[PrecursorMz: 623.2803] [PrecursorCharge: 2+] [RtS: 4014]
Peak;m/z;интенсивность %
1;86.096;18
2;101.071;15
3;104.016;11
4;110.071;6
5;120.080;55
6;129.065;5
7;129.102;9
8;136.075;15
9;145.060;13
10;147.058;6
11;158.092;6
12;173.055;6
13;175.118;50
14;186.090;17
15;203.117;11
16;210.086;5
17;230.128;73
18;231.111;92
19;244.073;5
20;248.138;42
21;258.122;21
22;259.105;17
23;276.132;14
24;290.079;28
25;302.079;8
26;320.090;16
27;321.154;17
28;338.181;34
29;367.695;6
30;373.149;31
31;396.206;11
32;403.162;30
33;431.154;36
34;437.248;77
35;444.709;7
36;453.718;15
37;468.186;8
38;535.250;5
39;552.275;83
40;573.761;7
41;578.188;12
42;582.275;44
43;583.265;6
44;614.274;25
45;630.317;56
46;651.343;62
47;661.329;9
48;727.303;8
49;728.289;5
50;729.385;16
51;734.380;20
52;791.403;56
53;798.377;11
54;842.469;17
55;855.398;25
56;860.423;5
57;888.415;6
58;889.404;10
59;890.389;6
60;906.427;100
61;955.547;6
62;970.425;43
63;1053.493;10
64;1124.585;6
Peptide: QFN(deam)GM(ox)VDVYR (0.99)
Modified residues: deamidation on N3 and oxidation on M5
Elemental formula: C54H80N14O18S
Theoretical neutral mass: 1244.5496 Da
Matched intensity: 61%
Backbone bonds with an ion: 8 of 9
Organism: Mytilus edulis
Fragment assignments:
y1+: 175.118
y2+: 338.181
y3+: 437.248
y4+: 552.275
y5+: 651.343
y6+: 798.377
y7+: 855.398
y8+: 970.425
b2+: 276.132
y1-NH3+: 158.092
y2-NH3+: 321.154
y4-NH3+: 535.250
y6-CH4SO+: 734.380
y7-CH4SO+: 791.403
y8-CH4SO+: 906.427
y9-CH4SO+: 1053.493
b2-H2O+: 258.122
b2-NH3+: 259.105
b3-H2O+: 373.149
b4-NH3+: 431.154
b5-NH3+: 578.188
a1+: 101.071
a2+: 248.138
precursor-H2O++: 614.274
internal N(deam)G-CO: 145.060
internal N(deam)G: 173.055
internal N(deam)GM(ox): 320.090
Imm-F: 120.080
Imm-Y: 136.075

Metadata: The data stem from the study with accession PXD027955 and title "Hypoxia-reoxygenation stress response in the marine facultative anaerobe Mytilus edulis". organism=Mytilus edulis. Experimental condition: material: digestive gland mitochondria; extract: phosphoprotein enrichment; treatment: normoxic control. The proteins were cleaved with trypsin. Instrument = Q Exactive.